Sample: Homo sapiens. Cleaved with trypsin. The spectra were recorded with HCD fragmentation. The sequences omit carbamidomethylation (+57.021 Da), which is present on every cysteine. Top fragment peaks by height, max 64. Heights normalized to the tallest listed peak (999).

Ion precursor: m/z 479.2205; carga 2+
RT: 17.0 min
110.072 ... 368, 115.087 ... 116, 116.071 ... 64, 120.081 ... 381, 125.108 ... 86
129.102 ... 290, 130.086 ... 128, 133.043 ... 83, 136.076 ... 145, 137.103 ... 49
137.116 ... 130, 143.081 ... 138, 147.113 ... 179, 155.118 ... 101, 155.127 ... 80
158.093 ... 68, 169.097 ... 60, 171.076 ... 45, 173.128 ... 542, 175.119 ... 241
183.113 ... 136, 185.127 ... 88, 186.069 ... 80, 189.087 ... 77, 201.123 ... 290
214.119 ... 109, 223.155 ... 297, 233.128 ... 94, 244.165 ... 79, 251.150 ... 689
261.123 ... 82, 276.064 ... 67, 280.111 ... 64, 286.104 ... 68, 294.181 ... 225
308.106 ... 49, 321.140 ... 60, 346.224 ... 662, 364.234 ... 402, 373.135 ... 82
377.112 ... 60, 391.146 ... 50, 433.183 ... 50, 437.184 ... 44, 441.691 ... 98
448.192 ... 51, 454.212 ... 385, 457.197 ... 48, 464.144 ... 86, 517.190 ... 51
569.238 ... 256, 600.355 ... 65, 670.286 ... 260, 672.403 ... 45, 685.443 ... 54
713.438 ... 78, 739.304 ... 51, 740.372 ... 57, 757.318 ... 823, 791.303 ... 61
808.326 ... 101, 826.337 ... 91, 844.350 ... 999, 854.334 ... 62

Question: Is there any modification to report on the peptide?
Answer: None to report.

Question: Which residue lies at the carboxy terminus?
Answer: Lysine, i.e. K.

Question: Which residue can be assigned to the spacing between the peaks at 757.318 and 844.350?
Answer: Peak-to-peak difference 87.032; matches serine (S), residue mass 87.032.

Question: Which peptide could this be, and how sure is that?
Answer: LSSTDCFK, secure

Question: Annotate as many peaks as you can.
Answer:
ion	m/z
immonium F	120.081
y1-H2O	129.102
y1-NH3	130.086
immonium C(cam)	133.043
y1	147.113
internal ST-H2O	171.076
a2	173.128
b2-H2O	183.113
internal ST	189.087
b2	201.123
internal DC	276.064
internal CF-CO	280.111
y2	294.181
internal CF	308.106
internal TDC	377.112
internal SSTD	391.146
y3-NH3	437.184
y3	454.212
internal STDC	464.144
y4	569.238
y5	670.286
y6-H2O	739.304
y6	757.318
y7-H2O	826.337
y7	844.350

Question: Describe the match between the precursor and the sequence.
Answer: Calculation gives m/z 479.2209, hence an error of -0.9 ppm.